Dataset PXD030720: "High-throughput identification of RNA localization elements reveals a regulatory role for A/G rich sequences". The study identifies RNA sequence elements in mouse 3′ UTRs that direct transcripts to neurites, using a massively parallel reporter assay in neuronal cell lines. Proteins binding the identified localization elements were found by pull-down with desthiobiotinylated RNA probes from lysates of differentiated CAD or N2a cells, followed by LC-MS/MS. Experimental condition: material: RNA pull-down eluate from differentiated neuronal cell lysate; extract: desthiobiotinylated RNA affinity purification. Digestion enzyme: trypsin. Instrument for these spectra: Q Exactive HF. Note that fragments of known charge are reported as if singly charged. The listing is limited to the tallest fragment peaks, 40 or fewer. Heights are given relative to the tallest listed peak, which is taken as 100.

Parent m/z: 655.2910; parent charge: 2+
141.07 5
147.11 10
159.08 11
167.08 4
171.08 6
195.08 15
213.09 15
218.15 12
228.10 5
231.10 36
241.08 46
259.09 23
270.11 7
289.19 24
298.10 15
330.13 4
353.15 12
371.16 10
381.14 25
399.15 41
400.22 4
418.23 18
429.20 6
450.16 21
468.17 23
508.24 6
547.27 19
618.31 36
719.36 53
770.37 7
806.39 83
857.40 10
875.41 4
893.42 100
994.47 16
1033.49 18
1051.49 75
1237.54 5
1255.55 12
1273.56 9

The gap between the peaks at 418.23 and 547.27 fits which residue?
The step is 129.04; glutamate (E) has residue mass 129.04 and matches it.

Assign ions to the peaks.
y9 = 893.42; y8 = 806.39; y11 = 1051.49; y7 = 719.36; b2-H2O = 241.08; b4-H2O = 399.15; a2 = 231.10; y6 = 618.31; y3 = 289.19; b2 = 259.09; y5 = 547.27; y11-H2O = 1033.49; y4 = 418.23; y10 = 994.47; b3-H2O = 298.10; y2 = 218.15; int GT = 159.08; y1 = 147.11; int GT-H2O = 141.07; y4-H2O = 400.22; y9-H2O = 875.41; int AEE = 330.13

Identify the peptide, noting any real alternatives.
EEGTSSTAEEAAK (99%)

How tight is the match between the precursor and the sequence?
The m/z calculates to 655.2913, so the error is -0.5 ppm.

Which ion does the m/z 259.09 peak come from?
m/z 259.09 is b2: the first 2 residues (EE), charge 1+.

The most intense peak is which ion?
At m/z 893.42 the ion is y9, which denotes the last 9 residues (SSTAEEAAK), charge 1+.